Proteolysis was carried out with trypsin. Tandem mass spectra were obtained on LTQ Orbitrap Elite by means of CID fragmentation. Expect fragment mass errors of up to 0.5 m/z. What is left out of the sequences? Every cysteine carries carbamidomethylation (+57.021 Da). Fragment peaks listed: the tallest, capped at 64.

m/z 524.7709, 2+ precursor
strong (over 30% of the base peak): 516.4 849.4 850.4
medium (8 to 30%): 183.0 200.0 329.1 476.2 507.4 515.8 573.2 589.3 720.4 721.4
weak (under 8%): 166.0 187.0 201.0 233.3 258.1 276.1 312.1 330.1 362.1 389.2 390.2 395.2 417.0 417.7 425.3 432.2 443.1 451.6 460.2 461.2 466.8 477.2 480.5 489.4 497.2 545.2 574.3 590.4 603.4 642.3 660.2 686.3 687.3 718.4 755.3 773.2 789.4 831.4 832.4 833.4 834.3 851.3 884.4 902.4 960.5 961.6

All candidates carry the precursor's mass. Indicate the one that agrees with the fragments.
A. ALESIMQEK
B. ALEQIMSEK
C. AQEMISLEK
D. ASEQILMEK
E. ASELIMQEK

C.

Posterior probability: 99%
Fragment matches: 849.4 (y7) | 850.4 (y7 13C) | 720.4 (y6) | 200.0 (b2) | 476.2 (y4) | 589.3 (y5) | 183.0 (b2-NH3) | 515.8 (prec-H2O++) | 329.1 (b3) | 721.4 (y6 13C) | 573.2 (b5) | 460.2 (b4) | 489.4 (y8++) | 477.2 (y4 13C) | 389.2 (y3) | 590.4 (y5 13C) | 902.4 (b8) | 831.4 (y7-H2O) | 545.2 (a5) | 312.1 (b3-NH3) | 258.1 (y2-H2O) | 276.1 (y2) | 960.5 (y8-NH3) | 574.3 (b5 13C) | 390.2 (y3 13C) | 461.2 (b4 13C)